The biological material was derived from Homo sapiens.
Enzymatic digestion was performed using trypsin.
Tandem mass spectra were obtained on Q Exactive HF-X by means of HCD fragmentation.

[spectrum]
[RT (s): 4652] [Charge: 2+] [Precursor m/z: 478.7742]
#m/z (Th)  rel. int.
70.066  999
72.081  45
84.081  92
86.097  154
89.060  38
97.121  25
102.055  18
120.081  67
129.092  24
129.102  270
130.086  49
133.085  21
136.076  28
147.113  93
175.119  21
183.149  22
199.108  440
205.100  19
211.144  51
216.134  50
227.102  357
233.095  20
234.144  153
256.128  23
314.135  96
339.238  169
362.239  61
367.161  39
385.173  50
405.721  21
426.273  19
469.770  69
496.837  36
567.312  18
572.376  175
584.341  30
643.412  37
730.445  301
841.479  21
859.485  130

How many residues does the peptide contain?
Residue count: 9.

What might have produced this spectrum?
PESAPLKSK - 0.99

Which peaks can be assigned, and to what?
147.113: y1+ +K | 234.144: y2+ +S | 362.239: y3+ +K | 572.376: y5+ +PL | 643.412: y6+ +A | 730.445: y7+ +S | 859.485: y8+ +E | 227.102: b2+ +PE | 314.135: b3+ +S | 385.173: b4+ +A | 405.721: b8++ | 129.102: y1-H2O+ | 130.086: y1-NH3+ | 216.134: y2-H2O+ | 841.479: y8-H2O+ | 367.161: b4-H2O+ | 199.108: a2+ | 469.770: parent-H2O++ | 183.149: int PL-CO | 211.144: int PL | 256.128: int SAP | 339.238: int PLK | 426.273: int PLKS | 70.066: immonium P | 84.081: immonium K-NH3 | 86.097: immonium L/I | 102.055: immonium E

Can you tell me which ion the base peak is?
m/z 70.066 is due to immonium P, that is, the immonium ion of proline.

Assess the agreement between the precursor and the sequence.
Against the calculated m/z of 478.7742, the error is 0.0 ppm.